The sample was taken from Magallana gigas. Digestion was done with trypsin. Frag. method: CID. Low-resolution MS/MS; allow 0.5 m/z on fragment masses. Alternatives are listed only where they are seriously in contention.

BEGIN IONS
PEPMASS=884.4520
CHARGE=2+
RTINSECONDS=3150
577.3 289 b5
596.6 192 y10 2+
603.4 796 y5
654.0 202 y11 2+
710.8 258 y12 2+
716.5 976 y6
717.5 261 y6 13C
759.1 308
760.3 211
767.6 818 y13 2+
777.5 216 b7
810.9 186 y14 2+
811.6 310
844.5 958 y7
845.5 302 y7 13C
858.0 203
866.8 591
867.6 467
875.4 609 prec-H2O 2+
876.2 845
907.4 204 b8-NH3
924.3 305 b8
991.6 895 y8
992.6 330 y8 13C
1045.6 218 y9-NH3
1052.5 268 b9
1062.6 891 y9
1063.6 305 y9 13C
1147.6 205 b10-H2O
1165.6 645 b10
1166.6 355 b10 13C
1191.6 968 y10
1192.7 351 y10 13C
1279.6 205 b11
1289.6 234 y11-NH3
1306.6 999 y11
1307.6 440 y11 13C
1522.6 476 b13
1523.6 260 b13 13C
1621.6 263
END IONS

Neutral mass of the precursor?
In daltons, 1766.889, from (m/z − 1.00728) × 2.

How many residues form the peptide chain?
15 residues long.

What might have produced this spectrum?
1) FSNIDEAFKINNEVK, probability 99%

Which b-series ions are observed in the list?
b5, b7, b8, b9, b10, b11 and b13.

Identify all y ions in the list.
y5, y6, y7, y8, y9, y10, y11, y12, y13 and y14.

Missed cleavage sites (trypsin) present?
The missed-cleavage count is 1, with no cut after K9.